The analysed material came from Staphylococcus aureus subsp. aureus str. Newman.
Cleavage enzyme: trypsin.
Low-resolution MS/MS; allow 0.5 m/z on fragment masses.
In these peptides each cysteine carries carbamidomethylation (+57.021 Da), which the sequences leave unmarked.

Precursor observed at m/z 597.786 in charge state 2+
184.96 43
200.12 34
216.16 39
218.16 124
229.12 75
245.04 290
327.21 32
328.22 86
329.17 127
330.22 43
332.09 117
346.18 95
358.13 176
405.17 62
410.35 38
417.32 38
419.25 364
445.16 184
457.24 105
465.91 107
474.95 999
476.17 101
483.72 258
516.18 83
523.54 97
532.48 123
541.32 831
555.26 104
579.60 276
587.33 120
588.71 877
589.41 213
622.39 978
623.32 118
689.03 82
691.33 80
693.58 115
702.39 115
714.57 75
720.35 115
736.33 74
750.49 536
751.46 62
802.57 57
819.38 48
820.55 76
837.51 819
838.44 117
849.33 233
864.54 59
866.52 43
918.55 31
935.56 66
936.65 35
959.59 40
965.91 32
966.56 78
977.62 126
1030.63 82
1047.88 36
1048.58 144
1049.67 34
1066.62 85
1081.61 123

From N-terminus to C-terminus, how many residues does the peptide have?
Length: 10 residues.

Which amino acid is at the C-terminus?
Lysine (K).

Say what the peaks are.
y2-18 = 200.12, y2 = 218.16, b2 = 229.12, y3-18 = 328.22, y3-17 = 329.17, y3 = 346.18, b3 = 358.13, a4 = 417.32, y7(2+) = 419.25, b4 = 445.16, y4-18 = 457.24, y8-18(2+) = 474.95, y8(2+) = 483.72, y9-18(2+) = 532.48, y9(2+) = 541.32, b5-18 = 555.26, parent-18(2+) = 588.71, y5 = 622.39, y5 M+1 = 623.32, b6-18 = 702.39, b6 = 720.35, y6 = 750.49, y6 M+1 = 751.46, y7-17 = 820.55, y7 = 837.51, y7 M+1 = 838.44, b7 = 849.33, b8-18 = 959.59, y8 = 966.56, b8 = 977.62, b9 = 1048.58, b9 M+1 = 1049.67, y9 = 1081.61

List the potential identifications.
[+42.0106]-ADESKFEQAK [0.99]

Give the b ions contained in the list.
b2, b3, b4, b6, b7, b8 and b9.

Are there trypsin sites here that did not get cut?
1, namely after K5.